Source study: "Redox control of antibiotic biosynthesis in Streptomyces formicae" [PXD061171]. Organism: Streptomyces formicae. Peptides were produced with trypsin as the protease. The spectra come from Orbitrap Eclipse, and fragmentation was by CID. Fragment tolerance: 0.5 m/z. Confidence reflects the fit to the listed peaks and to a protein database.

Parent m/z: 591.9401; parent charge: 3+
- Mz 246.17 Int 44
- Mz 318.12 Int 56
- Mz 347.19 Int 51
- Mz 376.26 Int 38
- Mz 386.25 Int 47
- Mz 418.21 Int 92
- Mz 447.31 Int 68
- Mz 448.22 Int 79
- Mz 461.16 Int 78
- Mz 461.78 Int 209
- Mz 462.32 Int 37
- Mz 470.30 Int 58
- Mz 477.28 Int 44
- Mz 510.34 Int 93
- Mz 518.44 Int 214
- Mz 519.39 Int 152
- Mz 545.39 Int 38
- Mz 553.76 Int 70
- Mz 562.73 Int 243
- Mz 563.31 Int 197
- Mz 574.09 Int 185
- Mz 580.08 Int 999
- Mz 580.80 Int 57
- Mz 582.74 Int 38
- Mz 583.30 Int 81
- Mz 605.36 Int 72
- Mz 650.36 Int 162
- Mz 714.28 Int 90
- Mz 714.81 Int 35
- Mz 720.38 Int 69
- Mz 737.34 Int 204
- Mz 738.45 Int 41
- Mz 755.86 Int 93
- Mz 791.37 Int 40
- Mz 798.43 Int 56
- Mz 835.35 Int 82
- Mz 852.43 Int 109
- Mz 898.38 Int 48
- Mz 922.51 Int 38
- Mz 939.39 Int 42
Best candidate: [TMTpro]-AAASDDSDSSDTTAR (secure, 99%)
Mods: a TMTpro tag on the N-terminus; Formula: C62[13C]7H113N19[15N]2O33; Error: -0.0 ppm; Backbone bonds with an ion: 13 of 14; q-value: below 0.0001; Protein match: Conserved membrane protein in copper uptake, YcnI (KY5_3980, A0A291QBQ3); Protein positions: 199-213; Taxon: Streptomyces formicae; Measured neutral mass: 1772.798 Da
Ions assigned: 246.17 y2, 347.19 y3, 376.26 b1, 447.31 b2, 448.22 y4, 461.78 b7++, 470.30 y9++, 510.34 b8-H2O++, 518.44 b3, 553.76 b9-H2O++, 562.73 b9++, 563.31 y5, 605.36 b4, 650.36 y6, 714.28 b12++, 720.38 b5, 737.34 y7, 738.45 y7 iso1, 755.86 b13-H2O++, 791.37 b14-H2O++, 835.35 b6 or y8-NH3, 852.43 y8, 922.51 b7, 939.39 y9